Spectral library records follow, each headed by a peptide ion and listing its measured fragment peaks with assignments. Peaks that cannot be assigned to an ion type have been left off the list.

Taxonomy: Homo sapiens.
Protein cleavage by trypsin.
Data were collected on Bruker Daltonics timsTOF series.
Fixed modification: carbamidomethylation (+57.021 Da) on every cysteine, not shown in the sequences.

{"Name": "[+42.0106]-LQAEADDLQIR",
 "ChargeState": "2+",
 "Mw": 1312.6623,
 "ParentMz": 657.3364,
 "Mz": [266.148, 415.179, 416.260, 484.237, 507.248, 529.341, 570.784, 644.375, 648.825, 759.399, 830.427, 941.466, 959.474, 1013.490, 1030.511, 1158.563],
 "relInt": [6, 6, 7, 14, 5, 14, 7, 20, 12, 15, 60, 6, 51, 5, 100, 6],
 "annotation": ["b2-H2O", "int. ADDL", "y3", "b4", "y9-NH3(2+)", "y4", "y10-H2O(2+)", "y5", "parent-NH3(2+)", "y6", "y7", "y8-H2O", "y8", "y9-NH3", "y9", "y10"]}
Confidence: 90%